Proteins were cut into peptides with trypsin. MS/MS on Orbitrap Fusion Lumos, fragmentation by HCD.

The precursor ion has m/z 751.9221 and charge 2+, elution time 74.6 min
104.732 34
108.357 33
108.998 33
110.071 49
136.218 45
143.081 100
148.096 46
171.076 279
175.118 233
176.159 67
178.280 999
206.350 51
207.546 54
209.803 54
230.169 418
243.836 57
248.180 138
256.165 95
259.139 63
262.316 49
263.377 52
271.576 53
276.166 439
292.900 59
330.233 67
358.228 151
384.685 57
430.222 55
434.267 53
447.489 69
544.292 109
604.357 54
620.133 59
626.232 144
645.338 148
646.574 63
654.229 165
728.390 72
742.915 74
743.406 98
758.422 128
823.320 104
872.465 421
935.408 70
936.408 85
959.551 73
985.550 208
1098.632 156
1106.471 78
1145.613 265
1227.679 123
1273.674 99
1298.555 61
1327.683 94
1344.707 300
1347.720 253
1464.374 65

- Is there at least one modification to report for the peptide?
  Yes, the peptide bears a TMT 6/10/11-plex tag on the N-terminus.

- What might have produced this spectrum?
  (tmt)-QGETLNLLETR [99%]

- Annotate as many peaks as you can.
  y1 at 175.118 | whole tag at 230.169 | y2-NH3 at 259.139 | y2 at 276.166 | a1 at 330.233 | b1 at 358.228 | b3 at 544.292 | b4 at 645.338 | y6-NH3 at 728.390 | precursor-H2O^2+ at 742.915 | precursor-NH3^2+ at 743.406 | b5 at 758.422 | b6 at 872.465 | y8 at 959.551 | b7 at 985.550 | b8 at 1098.632 | y10 at 1145.613 | b9 at 1227.679